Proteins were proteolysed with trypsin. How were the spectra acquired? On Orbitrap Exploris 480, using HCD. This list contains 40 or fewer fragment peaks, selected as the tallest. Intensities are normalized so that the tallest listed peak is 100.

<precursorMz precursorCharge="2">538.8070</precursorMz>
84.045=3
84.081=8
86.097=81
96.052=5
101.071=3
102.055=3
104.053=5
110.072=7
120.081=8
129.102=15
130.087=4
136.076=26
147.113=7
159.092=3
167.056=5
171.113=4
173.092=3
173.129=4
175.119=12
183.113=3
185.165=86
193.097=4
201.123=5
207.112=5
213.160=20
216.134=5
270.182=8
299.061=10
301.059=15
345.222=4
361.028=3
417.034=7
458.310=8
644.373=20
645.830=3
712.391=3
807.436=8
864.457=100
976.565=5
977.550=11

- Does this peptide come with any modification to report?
  No modifications to list.

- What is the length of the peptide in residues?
  It has 10 residues.

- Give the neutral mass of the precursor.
  1075.599 Da = 2 × (m/z − 1.00728).

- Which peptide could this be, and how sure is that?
  VIGYGEIGLR (prob. 99%)

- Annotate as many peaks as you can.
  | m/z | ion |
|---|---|
| 84.045 | immonium E-H2O |
| 86.097 | immonium L/I |
| 102.055 | immonium E |
| 136.076 | immonium Y |
| 171.113 | internal IG |
| 175.119 | y1 |
| 185.165 | a2 |
| 213.160 | b2 |
| 270.182 | b3 |
| 345.222 | y3 |
| 458.310 | y4 |
| 644.373 | y6 |
| 807.436 | y7 |
| 864.457 | y8 |
| 977.550 | y9 |